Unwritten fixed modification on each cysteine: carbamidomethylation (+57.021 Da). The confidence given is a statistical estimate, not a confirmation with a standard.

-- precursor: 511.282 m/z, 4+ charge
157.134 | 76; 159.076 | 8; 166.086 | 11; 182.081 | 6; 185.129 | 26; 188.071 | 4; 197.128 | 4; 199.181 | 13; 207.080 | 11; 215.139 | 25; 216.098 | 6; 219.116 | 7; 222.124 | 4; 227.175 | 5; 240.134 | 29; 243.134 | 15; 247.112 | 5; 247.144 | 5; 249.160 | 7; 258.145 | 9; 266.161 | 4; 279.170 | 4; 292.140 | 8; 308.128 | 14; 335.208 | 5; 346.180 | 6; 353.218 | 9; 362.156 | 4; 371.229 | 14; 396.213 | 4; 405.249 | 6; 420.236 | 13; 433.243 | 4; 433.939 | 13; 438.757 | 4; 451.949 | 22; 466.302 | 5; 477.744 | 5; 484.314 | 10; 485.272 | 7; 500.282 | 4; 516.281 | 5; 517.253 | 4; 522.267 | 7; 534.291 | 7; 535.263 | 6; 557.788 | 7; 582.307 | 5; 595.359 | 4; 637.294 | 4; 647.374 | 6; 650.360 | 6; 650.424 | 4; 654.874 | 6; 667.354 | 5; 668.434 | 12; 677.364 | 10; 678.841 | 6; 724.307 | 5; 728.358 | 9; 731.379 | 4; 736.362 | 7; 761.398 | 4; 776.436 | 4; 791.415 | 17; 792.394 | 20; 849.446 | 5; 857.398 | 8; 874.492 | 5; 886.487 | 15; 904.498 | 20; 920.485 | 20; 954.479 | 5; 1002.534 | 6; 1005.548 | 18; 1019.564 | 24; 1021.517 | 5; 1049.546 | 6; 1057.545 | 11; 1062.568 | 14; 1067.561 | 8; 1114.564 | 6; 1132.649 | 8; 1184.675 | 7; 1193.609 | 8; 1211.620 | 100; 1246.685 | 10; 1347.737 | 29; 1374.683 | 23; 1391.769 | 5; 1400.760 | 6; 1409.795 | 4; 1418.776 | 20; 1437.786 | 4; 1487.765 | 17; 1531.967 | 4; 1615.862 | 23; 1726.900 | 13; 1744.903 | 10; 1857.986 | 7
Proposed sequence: ALIEKLYPGHKDAGKITGM (almost certain)
Chemical formula: C92H152N24O26S
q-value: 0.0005
Measured neutral mass: 2041.099 Da
Order taken from the database: A1-L2, A13-I16, G18-M19
Peak annotations: 1211.620 (y12), 157.134 (a2), 240.134 (int. EK-18), 1347.737 (b12-18), 185.129 (b2), 215.139 (int. IT), 1374.683 (y13), 1615.862 (y15), 920.485 (y9), 1418.776 (b13-18), 792.394 (y8), 1487.765 (y14), 243.134 (int. IE), 308.128 (y3), 371.229 (int. IEK), 1726.900 (y16-18), 199.181 (int. LI-28), 420.236 (int. PGHK), 668.434 (b6), 207.080 (y2), 1057.545 (y10), 484.314 (int. LIEK), 1744.903 (y16), 677.364 (y7), 258.145 (int. EK), 353.218 (int. IEK-18), 159.076 (int. TG), 1193.609 (y12-18), 292.140 (int. PGH), 1857.986 (y17), 534.291 (int. EKLY), 557.788 (y11^2+), 535.263 (int. PGHKD), 405.249 (int. KLY), 1114.564 (y11), 678.841 (y13-18^2+), 227.175 (int. LI), 582.307 (y16^3+), 197.128 (int. IT-18), 650.424 (b6-18), 266.161 (int. HK)

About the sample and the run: The sample was taken from Caenorhabditis elegans. Sample conditions: strain: syp-4::ha(ie29); gfp::cosa-1(meIs8); genotype: HA-tagged SYP-4, GFP-tagged COSA-1; material: meiotic nuclei from germline; time: young adult (48 hours after L1); medium: peptone-enriched nematode growth medium with E. coli OP50; treatment: bait: anti-HA antibody (SYP-4::HA); extract: anti-HA immunoprecipitation, in-gel digestion. The enzyme used for digestion was chymotrypsin.